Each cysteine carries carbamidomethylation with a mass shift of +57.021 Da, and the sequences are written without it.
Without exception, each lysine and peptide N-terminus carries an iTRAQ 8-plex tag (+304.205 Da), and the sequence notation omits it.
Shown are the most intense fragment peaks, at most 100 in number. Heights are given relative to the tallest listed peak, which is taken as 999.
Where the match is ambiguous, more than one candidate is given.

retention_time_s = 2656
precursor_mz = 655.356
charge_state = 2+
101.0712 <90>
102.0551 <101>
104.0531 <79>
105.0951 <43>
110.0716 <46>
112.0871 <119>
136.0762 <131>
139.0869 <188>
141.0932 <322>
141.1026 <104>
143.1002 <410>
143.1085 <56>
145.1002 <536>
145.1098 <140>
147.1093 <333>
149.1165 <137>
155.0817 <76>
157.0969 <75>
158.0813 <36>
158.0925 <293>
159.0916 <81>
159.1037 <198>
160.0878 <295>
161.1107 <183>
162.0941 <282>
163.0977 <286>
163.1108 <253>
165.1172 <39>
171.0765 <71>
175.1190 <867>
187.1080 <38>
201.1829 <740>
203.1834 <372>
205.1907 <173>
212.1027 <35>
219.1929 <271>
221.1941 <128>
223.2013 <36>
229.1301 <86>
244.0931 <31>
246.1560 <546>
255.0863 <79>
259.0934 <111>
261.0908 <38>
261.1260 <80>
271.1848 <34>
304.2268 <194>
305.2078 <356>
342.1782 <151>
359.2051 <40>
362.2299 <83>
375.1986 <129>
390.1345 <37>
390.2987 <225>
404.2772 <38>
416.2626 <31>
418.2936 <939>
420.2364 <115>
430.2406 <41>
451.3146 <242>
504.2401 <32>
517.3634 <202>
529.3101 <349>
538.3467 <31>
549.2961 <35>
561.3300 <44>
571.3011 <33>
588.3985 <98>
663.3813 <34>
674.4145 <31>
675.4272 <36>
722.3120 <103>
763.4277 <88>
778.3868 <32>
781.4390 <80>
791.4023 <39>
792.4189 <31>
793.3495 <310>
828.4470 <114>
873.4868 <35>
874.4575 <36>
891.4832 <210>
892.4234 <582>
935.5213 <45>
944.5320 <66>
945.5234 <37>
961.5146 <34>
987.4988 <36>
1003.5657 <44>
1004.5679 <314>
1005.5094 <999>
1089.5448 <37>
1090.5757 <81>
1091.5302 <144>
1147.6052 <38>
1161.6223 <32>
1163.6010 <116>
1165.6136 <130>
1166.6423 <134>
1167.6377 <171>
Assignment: LVASMEEAR
Confidence: confident
Formula: C48[13C]7H96N15[15N]O18S
Calculated monoisotopic mass: 1308.7014 Da
Source protein: Plectin (PLEC, Q15149)
Observed mass: 1308.697 Da
Ions assigned:
- E immonium, 102.0551
- M immonium, 104.0531
- R-NH3 immonium, 112.0871
- y1-NH3, 158.0925
- y1, 175.1190
- y2-NH3, 229.1301
- y2, 246.1560
- y3, 375.1986
- internal-MEE, 390.1345
- a1, 390.2987
- b1, 418.2936
- y4, 504.2401
- b2, 517.3634
- b3, 588.3985
- b4, 675.4272
- y6, 722.3120
- y7, 793.3495
- y8, 892.4234
- b6, 935.5213

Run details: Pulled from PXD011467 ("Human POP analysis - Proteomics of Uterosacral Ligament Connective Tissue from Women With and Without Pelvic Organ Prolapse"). The specimen is from Homo sapiens. Experimental condition: material: uterosacral ligament connective tissue. Proteins were subjected to digestion with trypsin. The experiment used Q Exactive as its mass spectrometer.